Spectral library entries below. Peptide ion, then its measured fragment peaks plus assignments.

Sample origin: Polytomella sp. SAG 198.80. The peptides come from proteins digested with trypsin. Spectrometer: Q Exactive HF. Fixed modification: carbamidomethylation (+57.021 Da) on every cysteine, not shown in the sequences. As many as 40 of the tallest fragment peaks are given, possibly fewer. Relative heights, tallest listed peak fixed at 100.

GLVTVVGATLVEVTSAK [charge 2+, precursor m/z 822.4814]
<peak mz="120.081" i="4"/>, <peak mz="169.133" i="4"/>, <peak mz="171.112" i="4"/> b2, <peak mz="175.119" i="4"/>, <peak mz="197.128" i="3"/>, <peak mz="201.123" i="5"/> y2-NH3, <peak mz="268.164" i="3"/>, <peak mz="270.180" i="3"/> b3, <peak mz="282.179" i="3"/>, <peak mz="303.214" i="10"/>
<peak mz="305.180" i="3"/> y3, <peak mz="325.208" i="10"/>, <peak mz="338.171" i="4"/>, <peak mz="353.217" i="20"/> b4-H2O, <peak mz="371.228" i="5"/> b4, <peak mz="406.227" i="11"/> y4, <peak mz="407.264" i="3"/>, <peak mz="415.879" i="3"/>, <peak mz="452.285" i="10"/> b5-H2O, <peak mz="505.292" i="5"/> y5
<peak mz="588.348" i="6"/>, <peak mz="634.334" i="10"/> y6, <peak mz="670.372" i="8"/>, <peak mz="717.382" i="8"/>, <peak mz="727.462" i="13"/>, <peak mz="733.405" i="23"/> y7, <peak mz="804.360" i="8"/>, <peak mz="824.513" i="9"/>, <peak mz="838.393" i="12"/>, <peak mz="846.488" i="9"/> y8
<peak mz="887.487" i="10"/>, <peak mz="904.450" i="10"/>, <peak mz="947.537" i="14"/> y9, <peak mz="970.518" i="13"/>, <peak mz="1018.581" i="14"/> y10, <peak mz="1041.555" i="15"/>, <peak mz="1075.606" i="100"/> y11, <peak mz="1105.543" i="14"/>, <peak mz="1174.646" i="74"/>, <peak mz="1227.636" i="17"/>
Confidence: 0.99

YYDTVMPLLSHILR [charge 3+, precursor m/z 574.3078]
<peak mz="120.081" i="2"/>, <peak mz="136.076" i="9"/> imm. Y, <peak mz="175.119" i="1"/> y1, <peak mz="201.123" i="1"/> int(TV), <peak mz="211.144" i="1"/> int(PL), <peak mz="217.081" i="1"/> int(DT), <peak mz="270.144" i="1"/>, <peak mz="298.140" i="5"/> int(DTV-H2O), <peak mz="299.139" i="6"/> a2, <peak mz="303.899" i="1"/>
<peak mz="316.149" i="2"/> int(DTV), <peak mz="345.225" i="2"/>, <peak mz="362.135" i="1"/> int(YDT-H2O), <peak mz="380.142" i="1"/> int(YDT), <peak mz="442.162" i="2"/> b3, <peak mz="454.536" i="1"/>, <peak mz="474.802" i="7"/> y8++, <peak mz="538.339" i="3"/> y4, <peak mz="548.324" i="2"/>, <peak mz="618.284" i="5"/>
<peak mz="625.376" i="13"/> y5, <peak mz="738.455" i="14"/> y6, <peak mz="851.545" i="12"/> y7, <peak mz="948.597" i="100"/> y8, <peak mz="1079.630" i="21"/> y9
Confidence: 0.99

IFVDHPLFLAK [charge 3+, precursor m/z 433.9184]
<peak mz="110.071" i="7"/> imm. H, <peak mz="120.080" i="20"/> imm. F, <peak mz="129.102" i="7"/> y1-H2O, <peak mz="136.075" i="8"/>, <peak mz="147.112" i="8"/> y1, <peak mz="175.118" i="9"/>, <peak mz="211.143" i="5"/> int(PL), <peak mz="218.149" i="8"/> y2, <peak mz="219.148" i="10"/>, <peak mz="233.164" i="22"/> a2
<peak mz="244.165" i="5"/>, <peak mz="253.092" i="11"/> int(DH), <peak mz="261.159" i="7"/> b2, <peak mz="331.232" i="6"/> y3, <peak mz="352.161" i="11"/> int(VDH), <peak mz="358.211" i="21"/> int(PLF), <peak mz="384.201" i="5"/>, <peak mz="443.300" i="6"/>, <peak mz="471.261" i="32"/>, <peak mz="478.302" i="14"/> y4
<peak mz="499.229" i="14"/> int(FVDH), <peak mz="506.304" i="6"/>, <peak mz="514.336" i="5"/>, <peak mz="520.301" i="11"/> y9++, <peak mz="543.300" i="24"/>, <peak mz="591.382" i="9"/> y5, <peak mz="607.301" i="15"/>, <peak mz="610.294" i="7"/>, <peak mz="656.383" i="7"/>, <peak mz="679.384" i="6"/>
<peak mz="688.436" i="100"/> y6, <peak mz="709.364" i="30"/> b6, <peak mz="723.379" i="7"/>, <peak mz="794.422" i="9"/>, <peak mz="807.485" i="11"/>, <peak mz="825.495" i="14"/> y7, <peak mz="828.431" i="25"/>, <peak mz="846.434" i="10"/>, <peak mz="856.429" i="38"/>, <peak mz="940.514" i="38"/> y8
Confidence: 0.99